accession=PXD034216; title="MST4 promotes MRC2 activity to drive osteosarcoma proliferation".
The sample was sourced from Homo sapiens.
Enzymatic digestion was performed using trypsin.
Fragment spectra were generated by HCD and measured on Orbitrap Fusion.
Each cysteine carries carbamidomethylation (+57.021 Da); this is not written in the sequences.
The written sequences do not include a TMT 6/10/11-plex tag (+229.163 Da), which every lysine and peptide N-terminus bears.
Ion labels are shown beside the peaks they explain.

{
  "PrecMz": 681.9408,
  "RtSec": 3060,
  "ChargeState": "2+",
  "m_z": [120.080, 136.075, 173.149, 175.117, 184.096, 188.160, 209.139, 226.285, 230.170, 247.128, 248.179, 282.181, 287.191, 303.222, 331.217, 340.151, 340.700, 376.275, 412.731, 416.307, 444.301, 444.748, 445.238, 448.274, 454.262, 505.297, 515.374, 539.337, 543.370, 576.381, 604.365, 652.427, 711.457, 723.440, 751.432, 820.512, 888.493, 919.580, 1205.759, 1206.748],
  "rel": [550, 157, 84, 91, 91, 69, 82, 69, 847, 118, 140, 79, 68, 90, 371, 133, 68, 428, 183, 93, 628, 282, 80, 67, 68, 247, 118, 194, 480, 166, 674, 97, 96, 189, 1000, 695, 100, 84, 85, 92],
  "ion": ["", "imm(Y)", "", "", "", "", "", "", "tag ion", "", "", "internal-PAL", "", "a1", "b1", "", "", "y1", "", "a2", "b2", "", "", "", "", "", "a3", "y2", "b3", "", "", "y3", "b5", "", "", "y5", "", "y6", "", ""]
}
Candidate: TLVPALYK
Conf.: 99%
Calculated mass: 1361.8688 Da; Precursor error: -1.3 ppm; Explained intensity: 48%; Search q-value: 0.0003; Organism: Homo sapiens